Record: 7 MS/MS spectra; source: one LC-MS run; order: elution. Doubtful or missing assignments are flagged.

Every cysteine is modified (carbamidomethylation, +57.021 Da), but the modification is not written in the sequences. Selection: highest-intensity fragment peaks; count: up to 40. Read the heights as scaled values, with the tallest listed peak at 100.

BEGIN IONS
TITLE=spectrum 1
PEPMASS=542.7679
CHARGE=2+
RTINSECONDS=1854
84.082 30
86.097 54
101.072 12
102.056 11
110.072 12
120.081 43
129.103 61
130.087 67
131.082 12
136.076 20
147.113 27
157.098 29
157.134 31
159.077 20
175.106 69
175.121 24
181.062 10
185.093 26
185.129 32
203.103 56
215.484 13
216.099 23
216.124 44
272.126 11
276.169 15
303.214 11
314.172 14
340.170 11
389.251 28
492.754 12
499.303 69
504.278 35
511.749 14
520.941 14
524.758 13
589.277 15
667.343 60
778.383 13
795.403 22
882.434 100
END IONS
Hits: {"TTSQYDLTR": "secure"}
Error: +1.5 ppm
Stretches of unproven order: none
Marked peaks: 175.12 y1; 276.17 y2; 389.25 y3; 504.28 y4; 667.34 y5; 795.40 y6; 882.43 y7; 203.10 b2; 778.38 y6-NH3; 185.09 b2-H2O; 272.13 b3-H2O; 175.11 a2; 216.10 internal SQ; 86.10 L/I immonium; 101.07 Q immonium; 136.08 Y immonium

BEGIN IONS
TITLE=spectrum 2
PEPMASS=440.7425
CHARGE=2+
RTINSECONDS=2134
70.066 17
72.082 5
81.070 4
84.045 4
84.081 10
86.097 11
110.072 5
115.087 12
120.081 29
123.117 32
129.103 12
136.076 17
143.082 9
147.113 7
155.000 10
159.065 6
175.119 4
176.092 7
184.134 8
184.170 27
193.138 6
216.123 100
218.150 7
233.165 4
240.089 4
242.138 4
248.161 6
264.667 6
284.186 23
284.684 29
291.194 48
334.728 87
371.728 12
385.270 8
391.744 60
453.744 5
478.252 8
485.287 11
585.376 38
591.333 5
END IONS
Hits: {"AAFLTETK": "probable"}
Error: +0.3 ppm
Stretches of unproven order: T5-E6
Marked peaks: 147.11 y1; 248.16 y2; 478.25 y4; 591.33 y5; 143.08 b2; 129.10 y1-H2O; 115.09 a2; 84.05 E-H2O immonium; 84.08 K-NH3 immonium; 86.10 L/I immonium; 120.08 F immonium

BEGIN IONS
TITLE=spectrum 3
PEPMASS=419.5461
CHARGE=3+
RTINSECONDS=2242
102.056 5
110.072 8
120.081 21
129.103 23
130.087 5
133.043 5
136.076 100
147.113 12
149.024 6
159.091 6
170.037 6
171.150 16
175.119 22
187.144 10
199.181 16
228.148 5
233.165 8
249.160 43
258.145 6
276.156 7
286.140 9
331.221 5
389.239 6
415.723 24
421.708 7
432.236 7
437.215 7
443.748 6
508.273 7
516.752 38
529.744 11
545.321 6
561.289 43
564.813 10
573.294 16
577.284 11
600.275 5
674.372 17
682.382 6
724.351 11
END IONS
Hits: {"VVSECHLAWR": "secure"}
Error: +2.6 ppm
Stretches of unproven order: S3-E4, A8-W9
Marked peaks: 175.12 y1; 432.24 y3; 545.32 y4; 682.38 y5; 421.71 y6²⁺; 529.74 y8²⁺; 171.15 a2; 102.06 E immonium; 110.07 H immonium; 133.04 C(cam) immonium; 159.09 W immonium

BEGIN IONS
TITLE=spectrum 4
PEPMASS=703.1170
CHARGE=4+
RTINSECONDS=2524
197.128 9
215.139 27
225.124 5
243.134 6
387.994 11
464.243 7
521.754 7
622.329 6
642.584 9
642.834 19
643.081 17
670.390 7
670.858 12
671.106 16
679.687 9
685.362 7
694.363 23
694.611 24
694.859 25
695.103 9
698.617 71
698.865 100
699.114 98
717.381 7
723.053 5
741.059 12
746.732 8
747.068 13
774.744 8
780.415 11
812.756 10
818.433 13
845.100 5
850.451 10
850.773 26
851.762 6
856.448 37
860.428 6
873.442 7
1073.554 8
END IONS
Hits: {"ELNNTALGGRPIFVREDREQQNPR": "probable"}
Error: +0.3 ppm
Stretches of unproven order: G8-E16, R18-R24
Marked peaks: 464.24 y7²⁺; 521.75 y8²⁺; 685.36 y17³⁺; 723.05 y18³⁺; 746.73 y19³⁺; 780.42 y20³⁺; 818.43 y21³⁺; 856.45 y22³⁺; 642.58 y22⁴⁺; 670.86 y23⁴⁺; 243.13 b2; 225.12 b2-H2O; 215.14 a2; 698.62 prec-H2O⁴⁺; 698.87 prec-NH3⁴⁺; 642.83 y22⁴⁺ isotope; 643.08 y22⁴⁺ 2nd isotope; 671.11 y23⁴⁺ isotope; 699.11 prec-NH3⁴⁺ isotope; 747.07 y19³⁺ isotope

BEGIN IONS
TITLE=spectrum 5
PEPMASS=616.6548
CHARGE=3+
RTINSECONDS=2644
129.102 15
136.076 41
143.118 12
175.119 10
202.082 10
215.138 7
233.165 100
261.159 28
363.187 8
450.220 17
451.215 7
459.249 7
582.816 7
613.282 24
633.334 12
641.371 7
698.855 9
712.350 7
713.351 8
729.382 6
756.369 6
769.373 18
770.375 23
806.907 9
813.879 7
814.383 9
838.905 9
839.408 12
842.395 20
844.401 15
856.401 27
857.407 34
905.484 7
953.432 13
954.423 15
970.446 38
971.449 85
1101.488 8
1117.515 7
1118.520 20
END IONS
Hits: {"ASNRVIYTVDNGVHFR": "probable"}
Error: -0.7 ppm
Stretches of unproven order: A1-I6, Y7-T8, N11-V13, H14-F15
Marked peaks: 175.12 y1; 459.25 y3; 729.38 y6; 844.40 y7; 641.37 b6; 905.48 b8; 712.35 y6-NH3; 136.08 Y immonium
Apparently also in the isolation window: LFNSGVYSTDK [z=2] - 261.16 b2; 363.19 y3; 450.22 y4; 613.28 y5; 769.37 y7; 856.40 y8; 970.45 y9; 1117.52 y10

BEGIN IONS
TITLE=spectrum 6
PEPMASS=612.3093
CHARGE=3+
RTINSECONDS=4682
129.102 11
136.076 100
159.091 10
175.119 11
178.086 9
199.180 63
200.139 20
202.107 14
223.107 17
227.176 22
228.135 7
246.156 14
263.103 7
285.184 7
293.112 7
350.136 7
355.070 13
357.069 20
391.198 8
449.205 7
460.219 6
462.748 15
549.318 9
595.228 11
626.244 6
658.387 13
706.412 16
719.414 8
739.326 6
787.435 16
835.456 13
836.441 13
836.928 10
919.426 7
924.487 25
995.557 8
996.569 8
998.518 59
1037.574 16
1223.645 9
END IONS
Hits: {"YSDFVWLHEALVEAR": "secure"}
Error: +0.6 ppm
Stretches of unproven order: Y1-V5, A10-E13
Marked peaks: 175.12 y1; 246.16 y2; 658.39 y6; 787.44 y7; 924.49 y8; 462.75 y8²⁺; 1037.57 y9; 1223.65 y10; 223.11 a2; 263.10 internal DF; 350.14 internal SDF; 449.21 internal SDFV; 136.08 Y immonium; 159.09 W immonium

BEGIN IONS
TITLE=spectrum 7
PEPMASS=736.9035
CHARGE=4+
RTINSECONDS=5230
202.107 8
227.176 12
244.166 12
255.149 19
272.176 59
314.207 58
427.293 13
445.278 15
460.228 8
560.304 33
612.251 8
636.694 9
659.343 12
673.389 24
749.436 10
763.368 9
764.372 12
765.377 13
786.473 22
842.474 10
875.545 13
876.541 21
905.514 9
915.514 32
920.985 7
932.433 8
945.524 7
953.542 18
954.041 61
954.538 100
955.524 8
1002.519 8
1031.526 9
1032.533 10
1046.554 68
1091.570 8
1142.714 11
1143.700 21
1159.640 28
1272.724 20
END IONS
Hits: {"GPPPPTGEAQYVILRAIGGEVGNTAALAPK": "uncertain"}
Marked peaks: 244.17 y2; 842.47 y9; 932.43 b10; 1002.52 b20²⁺

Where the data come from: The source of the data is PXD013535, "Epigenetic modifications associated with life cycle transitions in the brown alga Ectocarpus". The sample originates from Ectocarpus siliculosus. Sample details: strain: Ec32; material: histones from isolated nuclei; extract: acid-extracted histones, SDS-PAGE gel band, protease digest. For digestion, trypsin was used. The measurements used Q Exactive HF-X as the mass spectrometer and HCD for fragmentation.